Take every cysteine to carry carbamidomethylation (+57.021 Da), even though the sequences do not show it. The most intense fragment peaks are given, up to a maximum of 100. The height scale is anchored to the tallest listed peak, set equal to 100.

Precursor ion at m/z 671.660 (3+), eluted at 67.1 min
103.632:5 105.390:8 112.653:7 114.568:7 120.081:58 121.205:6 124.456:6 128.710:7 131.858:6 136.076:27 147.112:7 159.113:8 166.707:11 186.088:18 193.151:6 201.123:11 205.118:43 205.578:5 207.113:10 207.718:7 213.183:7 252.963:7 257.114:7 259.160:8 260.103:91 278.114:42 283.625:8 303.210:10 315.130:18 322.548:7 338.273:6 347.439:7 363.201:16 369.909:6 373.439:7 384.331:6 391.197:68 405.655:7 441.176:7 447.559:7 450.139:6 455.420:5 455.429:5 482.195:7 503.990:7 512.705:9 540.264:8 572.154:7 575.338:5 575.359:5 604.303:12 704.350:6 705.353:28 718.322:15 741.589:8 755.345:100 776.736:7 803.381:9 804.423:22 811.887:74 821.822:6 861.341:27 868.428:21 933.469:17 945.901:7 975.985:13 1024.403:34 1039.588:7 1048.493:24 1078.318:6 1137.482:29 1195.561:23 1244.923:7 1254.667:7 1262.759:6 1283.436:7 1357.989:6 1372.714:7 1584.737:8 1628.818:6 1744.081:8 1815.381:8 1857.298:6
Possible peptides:
1. [Carbamyl]-SFILGQEFDEVTADDRK [firm]
Bonds covered: 10 of 16; Neutral mass: 2011.958 Da
Annotated peaks:
m/z 147.112: y1
m/z 604.303: y5
m/z 705.353: y6
m/z 804.423: y7
m/z 933.469: y8
m/z 1048.493: y9
m/z 1195.561: y10
m/z 755.345: y13++
m/z 811.887: y14++
m/z 868.428: y15++
m/z 278.114: b2
m/z 391.197: b3
m/z 718.322: y12-NH3++
m/z 803.381: y14-NH3++
m/z 260.103: b2-H2O
m/z 363.201: a3
m/z 186.088: int. GQ
m/z 201.123: int. VT
m/z 315.130: int. GQE
m/z 120.081: imm(F)

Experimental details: Sample species: Homo sapiens. The fragmentation method was HCD.